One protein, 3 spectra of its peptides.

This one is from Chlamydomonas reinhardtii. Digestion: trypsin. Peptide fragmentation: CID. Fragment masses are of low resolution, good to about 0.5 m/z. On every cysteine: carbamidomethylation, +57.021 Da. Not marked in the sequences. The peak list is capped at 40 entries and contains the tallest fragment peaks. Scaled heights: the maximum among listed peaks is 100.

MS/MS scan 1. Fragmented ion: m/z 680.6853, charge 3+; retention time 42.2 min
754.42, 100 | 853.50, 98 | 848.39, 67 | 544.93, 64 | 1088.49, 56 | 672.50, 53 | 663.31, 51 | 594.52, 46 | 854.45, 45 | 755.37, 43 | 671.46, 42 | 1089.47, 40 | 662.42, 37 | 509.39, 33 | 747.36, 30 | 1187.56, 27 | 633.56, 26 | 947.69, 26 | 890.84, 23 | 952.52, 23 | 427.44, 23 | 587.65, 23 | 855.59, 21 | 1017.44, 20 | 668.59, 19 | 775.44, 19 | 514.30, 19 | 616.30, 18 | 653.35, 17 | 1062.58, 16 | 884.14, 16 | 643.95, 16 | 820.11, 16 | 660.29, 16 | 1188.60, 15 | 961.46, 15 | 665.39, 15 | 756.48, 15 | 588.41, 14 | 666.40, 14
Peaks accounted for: 754.42 (y7); 853.50 (y8 +V); 427.44 (y8²⁺); 952.52 (y9 +V); 633.56 (y12²⁺ +LEA); 820.11 (y15²⁺ +EED); 884.14 (y16²⁺ +K); 660.29 (b6); 775.44 (b7 +D); 1017.44 (b9 +LE); 509.39 (b9²⁺); 1088.49 (b10 +A); 544.93 (b10²⁺); 1187.56 (b11 +V); 594.52 (b11²⁺); 643.95 (b12²⁺ +V); 890.84 (b17²⁺); 947.69 (b18²⁺ +L); 665.39 (y6-H2O); 514.30 (b5-NH3); 747.36 (a7); 854.45 (y8 M+1); 1089.47 (b10 M+1); 1188.60 (b11 M+1)
Sequence: AAMKEEDLEAVVANTHALK
Match probability: 99%

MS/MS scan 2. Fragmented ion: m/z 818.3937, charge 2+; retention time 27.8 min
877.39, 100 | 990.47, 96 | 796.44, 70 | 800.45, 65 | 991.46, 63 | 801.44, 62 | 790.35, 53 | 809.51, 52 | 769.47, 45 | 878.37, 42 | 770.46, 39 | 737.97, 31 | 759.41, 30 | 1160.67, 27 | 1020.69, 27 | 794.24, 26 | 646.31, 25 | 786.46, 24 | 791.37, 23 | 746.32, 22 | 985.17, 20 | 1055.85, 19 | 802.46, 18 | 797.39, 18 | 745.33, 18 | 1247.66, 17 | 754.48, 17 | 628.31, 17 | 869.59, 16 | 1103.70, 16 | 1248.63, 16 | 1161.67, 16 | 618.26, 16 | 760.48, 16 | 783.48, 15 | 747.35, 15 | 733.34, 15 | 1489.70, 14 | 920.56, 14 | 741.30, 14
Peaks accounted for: 733.34 (y7); 790.35 (y8 +G); 877.39 (y9 +S); 990.47 (y10 +I); 1103.70 (y11 +I); 1160.67 (y12 +G); 1247.66 (y13 +S); 754.48 (y15²⁺ +ME); 646.31 (b7); 759.41 (b8 +I); 1489.70 (b16); 628.31 (b7-H2O); 741.30 (b8-H2O); 618.26 (a7); 745.33 (b16²⁺ or y15-H2O²⁺); 809.51 (prec-H2O²⁺); 760.48 (b8 M+1); 791.37 (y8 M+1); 878.37 (y9 M+1); 991.46 (y10 M+1); 1161.67 (y12 M+1); 1248.63 (y13 M+1)
Sequence: AGMESGIISGGHSYAAK
Match probability: 99%

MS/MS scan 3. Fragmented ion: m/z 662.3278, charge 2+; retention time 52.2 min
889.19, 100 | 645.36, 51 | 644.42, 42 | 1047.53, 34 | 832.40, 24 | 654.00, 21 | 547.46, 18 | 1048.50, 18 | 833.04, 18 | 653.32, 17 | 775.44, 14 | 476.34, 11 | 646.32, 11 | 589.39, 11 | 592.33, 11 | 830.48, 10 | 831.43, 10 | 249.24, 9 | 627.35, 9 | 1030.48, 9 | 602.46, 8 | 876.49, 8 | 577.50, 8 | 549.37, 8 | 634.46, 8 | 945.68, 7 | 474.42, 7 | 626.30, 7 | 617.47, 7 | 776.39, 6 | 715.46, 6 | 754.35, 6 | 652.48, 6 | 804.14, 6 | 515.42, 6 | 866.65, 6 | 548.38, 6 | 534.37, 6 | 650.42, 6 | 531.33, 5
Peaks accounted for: 476.34 (y3 +WDR); 589.39 (y4 +L); 775.44 (y5 +W); 876.49 (y6 +T); 1047.53 (y8 +GN); 549.37 (b5); 1030.48 (y8-NH3); 515.42 (y8-H2O²⁺); 531.33 (b5-H2O); 830.48 (b7-H2O); 249.24 (a2); 653.32 (prec-H2O²⁺); 776.39 (y5 M+1); 1048.50 (y8 M+1)
Sequence: YLGNTWLWDR
Match probability: 99%

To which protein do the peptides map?
Peptidase M16C associated domain-containing protein (CHLRE_01g020918v5, A0A2K3E651).

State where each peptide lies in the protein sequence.
AAMKEEDLEAVVANTHALK (585-603), AGMESGIISGGHSYAAK (768-784), YLGNTWLWDR (929-938).

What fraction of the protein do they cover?
4%, that is 46 of 1088 residues.